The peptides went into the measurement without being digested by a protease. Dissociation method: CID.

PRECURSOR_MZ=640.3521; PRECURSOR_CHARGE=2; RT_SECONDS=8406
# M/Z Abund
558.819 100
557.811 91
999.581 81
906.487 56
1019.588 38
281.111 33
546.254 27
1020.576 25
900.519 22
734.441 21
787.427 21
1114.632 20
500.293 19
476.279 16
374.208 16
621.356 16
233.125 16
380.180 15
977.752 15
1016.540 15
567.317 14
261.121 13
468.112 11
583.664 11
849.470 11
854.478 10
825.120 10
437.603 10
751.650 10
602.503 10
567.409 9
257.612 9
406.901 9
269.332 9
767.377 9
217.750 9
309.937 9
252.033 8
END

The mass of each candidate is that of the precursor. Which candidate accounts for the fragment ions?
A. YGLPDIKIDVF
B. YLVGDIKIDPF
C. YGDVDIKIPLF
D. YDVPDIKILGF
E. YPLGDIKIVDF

Pick E, YPLGDIKIVDF. Per candidate, the matched b and y ions number 10 for A, 3 for B, 3 for C, 3 for D and 17 for E.

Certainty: high
What each peak is: {"a2": 233.13, "b2": 261.12, "y2": 281.11, "b3": 374.21, "y3": 380.18, "b9²⁺": 500.29, "b5": 546.25, "b10²⁺": 557.81, "y10²⁺": 558.82, "y5": 621.36, "y6": 734.44, "b7": 787.43, "y7": 849.47, "b8": 900.52, "y8": 906.49, "b9": 999.58, "y9": 1019.59, "b10": 1114.63}